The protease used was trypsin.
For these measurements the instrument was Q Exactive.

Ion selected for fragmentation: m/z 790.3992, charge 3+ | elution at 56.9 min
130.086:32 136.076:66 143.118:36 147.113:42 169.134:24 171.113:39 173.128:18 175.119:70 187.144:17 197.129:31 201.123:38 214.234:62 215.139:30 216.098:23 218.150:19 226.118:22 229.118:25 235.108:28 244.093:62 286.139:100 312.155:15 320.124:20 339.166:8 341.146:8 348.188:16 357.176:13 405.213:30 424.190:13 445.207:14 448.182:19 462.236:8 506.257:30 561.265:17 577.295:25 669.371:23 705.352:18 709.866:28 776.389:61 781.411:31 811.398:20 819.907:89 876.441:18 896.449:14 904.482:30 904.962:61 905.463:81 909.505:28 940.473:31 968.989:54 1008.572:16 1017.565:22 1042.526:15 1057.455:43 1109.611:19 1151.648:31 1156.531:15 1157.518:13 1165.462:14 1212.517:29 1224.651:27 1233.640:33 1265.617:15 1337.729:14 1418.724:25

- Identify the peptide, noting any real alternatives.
  LGDFGAGLGYGQSELKAQAGTSNK
Probability: 99%

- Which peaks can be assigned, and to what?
  286.14 is b3; 819.91 is y16^2+; 905.46 is y18^2+ isotope; 136.08 is imm. Y; 776.39 is y8; 904.96 is y18^2+; 968.99 is y20^2+; 147.11 is y1; 171.11 is b2; 143.12 is a2; 1233.64 is y12; 130.09 is y1-NH3; 940.47 is y19^2+; 904.48 is y9; 506.26 is y5; 709.87 is y14^2+; 577.30 is y6; 1418.72 is y14; 216.10 is QS internal; 1017.57 is y10; 320.12 is GDF internal; 811.40 is y16-NH3^2+; 705.35 is y7; 876.44 is y17^2+; 561.27 is b6; 348.19 is y3; 1042.53 is y21^2+; 896.45 is y18-NH3^2+
Likely co-fragmented peptide: DQIDTVKGYLETAK (2+), giving 218.15 is y2; 244.09 is b2; 357.18 is b3; 781.41 is y7; 909.51 is y8; 1008.57 is y9; 1224.65 is y11; 1337.73 is y12